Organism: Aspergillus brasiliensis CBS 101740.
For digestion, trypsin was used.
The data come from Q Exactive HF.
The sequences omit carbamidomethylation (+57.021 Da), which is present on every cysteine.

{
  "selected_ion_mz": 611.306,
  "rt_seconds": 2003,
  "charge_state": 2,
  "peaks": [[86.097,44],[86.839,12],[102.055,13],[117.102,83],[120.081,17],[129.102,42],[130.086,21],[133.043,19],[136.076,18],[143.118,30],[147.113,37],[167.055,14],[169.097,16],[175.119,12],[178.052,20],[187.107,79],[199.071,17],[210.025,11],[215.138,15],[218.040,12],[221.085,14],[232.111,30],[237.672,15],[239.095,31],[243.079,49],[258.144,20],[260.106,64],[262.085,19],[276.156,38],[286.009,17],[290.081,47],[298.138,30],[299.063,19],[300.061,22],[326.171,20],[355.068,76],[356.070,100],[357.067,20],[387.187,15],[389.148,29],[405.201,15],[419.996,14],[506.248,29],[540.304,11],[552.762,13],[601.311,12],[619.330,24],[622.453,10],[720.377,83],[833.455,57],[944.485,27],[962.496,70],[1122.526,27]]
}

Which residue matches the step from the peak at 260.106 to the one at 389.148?
A gap of 129.042 fits glutamate (E), residue mass 129.043.

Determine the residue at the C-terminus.
Lysine, symbol K.

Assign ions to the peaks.
mz,ion
86.097,Imm-L/I
102.055,Imm-E
129.102,y1-H2O
130.086,y1-NH3
133.043,Imm-C(cam)
147.113,y1
215.138,int IT
232.111,a2
258.144,y2-H2O
260.106,b2
262.085,int CE-CO
276.156,y2
290.081,int CE
387.187,y3-H2O
389.148,b3
405.201,y3
506.248,y4
552.762,y9-H2O(2+)
601.311,y5-H2O
619.330,y5
720.377,y6
833.455,y7
944.485,y8-H2O
962.496,y8
1122.526,y9

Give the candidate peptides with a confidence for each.
VCEITLTEEK - 99%

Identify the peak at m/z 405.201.
The m/z 405.201 peak is y3, meaning the last 3 residues (EEK), charge 1+.

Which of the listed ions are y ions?
y1, y2, y3, y4, y5, y6, y7, y8 and y9.

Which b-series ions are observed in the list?
b2 and b3.

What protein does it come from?
Phosphotransferase (ASPBRDRAFT_37727, A0A1L9UUM8), residues 94 to 103.